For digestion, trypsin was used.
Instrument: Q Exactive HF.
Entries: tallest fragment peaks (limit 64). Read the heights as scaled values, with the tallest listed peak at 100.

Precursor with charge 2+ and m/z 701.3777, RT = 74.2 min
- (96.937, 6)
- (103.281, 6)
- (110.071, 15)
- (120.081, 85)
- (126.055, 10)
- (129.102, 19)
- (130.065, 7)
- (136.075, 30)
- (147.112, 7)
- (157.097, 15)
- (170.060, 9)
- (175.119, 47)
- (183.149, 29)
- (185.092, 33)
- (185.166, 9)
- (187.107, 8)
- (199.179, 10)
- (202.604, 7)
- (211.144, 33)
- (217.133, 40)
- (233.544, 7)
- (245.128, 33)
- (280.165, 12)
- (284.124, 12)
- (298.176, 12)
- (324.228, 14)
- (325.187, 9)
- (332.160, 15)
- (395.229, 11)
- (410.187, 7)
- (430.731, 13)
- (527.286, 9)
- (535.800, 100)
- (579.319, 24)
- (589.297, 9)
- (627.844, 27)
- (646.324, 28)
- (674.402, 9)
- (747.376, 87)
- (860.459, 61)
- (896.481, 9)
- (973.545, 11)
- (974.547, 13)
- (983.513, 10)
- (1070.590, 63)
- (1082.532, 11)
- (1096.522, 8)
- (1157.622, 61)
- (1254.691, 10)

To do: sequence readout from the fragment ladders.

The precursor m/z of 701.3777 at charge 2+ translates to a neutral mass of 1400.741 Da.

y series, read from the C-terminus, starting from water plus a proton (19.018):
y1 175.119: +156.101 = R
y(n) 589.297: +414.178 = a gap (residues unknown)
y(n) 646.324: +57.027 = G
y(n) 747.376: +101.052 = T
y(n) 860.459: +113.083 = L/I
y(n) 973.545: +113.086 = L/I
y(n) 1070.590: +97.045 = P
y(n) 1157.622: +87.032 = S
y(n) 1254.691: +97.069 = P
Delta mass, final y ion to intact peptide (MH+): 147.06 = F

Start at 1.007 (a proton) and follow the b series from the N-terminus:
b2 245.128: +244.121 = a gap that fits F + P, or L/I + M (order open)
b3 332.160: +87.032 = S

From these steps alone: FPSPLLTG<gap 414.178>R. L = Leu or Ile.

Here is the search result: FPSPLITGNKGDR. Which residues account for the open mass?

The gap of 414.178 is NKGD, calculated 414.186.
Total: 1400.741 Da calculated, 1400.741 Da from the precursor.

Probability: 0.99
Peaks accounted for:
120.081	imm F
157.097	int. PS-CO
175.119	y1
183.149	int. PL-CO
185.092	int. PS
211.144	int. PL
217.133	a2
245.128	b2
280.165	int. SPL-H2O
298.176	int. SPL
324.228	int. PLI
332.160	b3
395.229	int. PSPL
430.731	y8 2+
527.286	y10-NH3 2+
535.800	y10 2+
579.319	y11 2+
589.297	y5
627.844	y12 2+
646.324	y6
747.376	y7
860.459	y8
973.545	y9
974.547	y9 M+1
1070.590	y10
1157.622	y11
1254.691	y12